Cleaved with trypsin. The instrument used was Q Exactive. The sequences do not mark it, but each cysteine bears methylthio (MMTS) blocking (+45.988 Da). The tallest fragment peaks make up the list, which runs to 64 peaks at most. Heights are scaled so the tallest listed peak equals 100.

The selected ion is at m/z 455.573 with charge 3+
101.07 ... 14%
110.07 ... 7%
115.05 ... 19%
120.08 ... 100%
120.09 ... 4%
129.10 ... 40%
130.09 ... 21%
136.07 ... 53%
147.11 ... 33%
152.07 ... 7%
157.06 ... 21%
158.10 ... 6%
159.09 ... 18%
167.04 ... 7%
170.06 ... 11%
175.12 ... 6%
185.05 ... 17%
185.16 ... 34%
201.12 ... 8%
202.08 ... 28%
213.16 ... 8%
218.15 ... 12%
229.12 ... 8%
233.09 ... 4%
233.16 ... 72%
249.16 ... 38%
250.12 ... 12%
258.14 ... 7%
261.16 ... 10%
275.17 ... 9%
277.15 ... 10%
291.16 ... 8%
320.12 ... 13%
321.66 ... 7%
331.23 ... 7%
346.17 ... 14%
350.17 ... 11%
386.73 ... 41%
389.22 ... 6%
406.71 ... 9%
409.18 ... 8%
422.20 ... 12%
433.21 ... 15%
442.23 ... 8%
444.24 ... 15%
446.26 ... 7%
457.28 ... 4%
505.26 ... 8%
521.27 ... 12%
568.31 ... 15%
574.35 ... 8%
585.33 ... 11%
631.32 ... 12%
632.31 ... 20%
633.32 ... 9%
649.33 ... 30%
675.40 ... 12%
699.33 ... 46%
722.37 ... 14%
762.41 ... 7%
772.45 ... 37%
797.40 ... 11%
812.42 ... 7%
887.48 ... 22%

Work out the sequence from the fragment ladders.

With a charge of 3+, the precursor at m/z 455.573 amounts to 1363.697 Da as a neutral molecule.

Here is the y series, read from the C-terminus and starting from water plus a proton (19.018):
y1 147.11: +128.09 = K
y2 218.15: +71.04 = A
y3 331.23: +113.08 = L/I
y4 446.26: +115.03 = D
y5 574.35: +128.09 = K
y6 675.40: +101.05 = T
y7 772.45: +97.05 = P
y8 887.48: +115.03 = D
Gap between the last y ion and the whole peptide (MH+): 477.22 = an unresolved gap

Partial sequence: <477.22>DPTKDLAK. Leu and Ile weigh the same, so both are written L.

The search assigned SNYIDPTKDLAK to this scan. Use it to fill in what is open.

The gap of 477.22 is SNYI, calculated 477.222.
Its calculated mass is 1363.698 Da, and the precursor gives 1363.697.

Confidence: 99%
Annotation:
y1-H2O: 129.10
y1-NH3: 130.09
immonium Y: 136.07
y1: 147.11
b2-NH3: 185.05
y2-NH3: 201.12
b2: 202.08
y2: 218.15
y3: 331.23
y7(2+): 386.73
int. DPTK: 442.23
y8(2+): 444.24
y4: 446.26
y5: 574.35
y6: 675.40
y7: 772.45
y8: 887.48